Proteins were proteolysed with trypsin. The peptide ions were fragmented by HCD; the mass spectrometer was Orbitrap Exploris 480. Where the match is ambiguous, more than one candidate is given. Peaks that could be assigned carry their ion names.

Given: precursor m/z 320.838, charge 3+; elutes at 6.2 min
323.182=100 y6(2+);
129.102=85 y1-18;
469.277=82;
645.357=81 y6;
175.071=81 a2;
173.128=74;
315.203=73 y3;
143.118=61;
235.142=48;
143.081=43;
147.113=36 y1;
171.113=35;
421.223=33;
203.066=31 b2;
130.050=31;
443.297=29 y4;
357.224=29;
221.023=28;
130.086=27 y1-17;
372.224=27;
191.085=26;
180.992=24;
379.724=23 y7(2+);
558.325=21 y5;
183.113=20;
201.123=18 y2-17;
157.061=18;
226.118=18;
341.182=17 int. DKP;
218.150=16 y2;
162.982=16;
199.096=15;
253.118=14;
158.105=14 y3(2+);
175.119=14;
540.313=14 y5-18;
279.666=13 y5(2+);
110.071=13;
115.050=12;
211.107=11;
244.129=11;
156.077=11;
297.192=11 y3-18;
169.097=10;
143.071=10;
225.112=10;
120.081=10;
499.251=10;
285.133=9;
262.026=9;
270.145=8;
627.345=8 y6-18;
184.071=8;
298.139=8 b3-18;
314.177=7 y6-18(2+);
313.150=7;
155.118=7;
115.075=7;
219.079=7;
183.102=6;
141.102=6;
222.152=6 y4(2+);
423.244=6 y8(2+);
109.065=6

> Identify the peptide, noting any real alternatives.
DSLSDKPAK
Confidence in the match: confident

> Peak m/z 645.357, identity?
m/z 645.357 = y6; the last 6 residues (SDKPAK), charge 1+.

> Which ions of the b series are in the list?
b2.